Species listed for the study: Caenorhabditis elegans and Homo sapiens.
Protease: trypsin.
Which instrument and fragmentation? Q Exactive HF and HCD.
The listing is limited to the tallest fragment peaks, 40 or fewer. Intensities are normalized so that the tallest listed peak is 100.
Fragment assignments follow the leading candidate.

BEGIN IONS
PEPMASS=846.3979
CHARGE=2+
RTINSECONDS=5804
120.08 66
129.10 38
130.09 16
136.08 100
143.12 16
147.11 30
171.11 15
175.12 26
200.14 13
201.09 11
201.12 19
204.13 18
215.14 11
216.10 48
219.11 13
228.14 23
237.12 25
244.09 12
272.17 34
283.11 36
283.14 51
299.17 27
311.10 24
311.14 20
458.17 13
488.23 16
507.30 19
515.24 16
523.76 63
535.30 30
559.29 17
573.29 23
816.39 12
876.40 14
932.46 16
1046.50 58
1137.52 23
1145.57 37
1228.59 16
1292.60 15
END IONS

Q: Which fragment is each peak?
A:
m/z 237.12: y2 +FA
m/z 171.11: b2 +AV
m/z 299.17: b3 +Q
m/z 535.30: b5 +VH
m/z 932.46: b9
m/z 1046.50: b10 +N
m/z 523.76: b10²⁺
m/z 1145.57: b11 +V
m/z 573.29: b11²⁺
m/z 1292.60: b12 +M[+15.9949]
m/z 219.11: y2-H2O
m/z 515.24: b10-NH3²⁺
m/z 143.12: a2
m/z 507.30: a5
m/z 200.14: internal VQ-CO
m/z 228.14: internal VQ
m/z 283.11: internal M[+15.9949]Y-CO
m/z 283.14: internal YF-CO
m/z 311.10: internal M[+15.9949]Y
m/z 311.14: internal YF
m/z 458.17: internal M[+15.9949]YF
m/z 120.08: imm. F
m/z 136.08: imm. Y

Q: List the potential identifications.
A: AVQVHPDANNVM[+15.9949]YFA
Estimated confidence: very high

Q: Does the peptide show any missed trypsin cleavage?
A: No site was missed.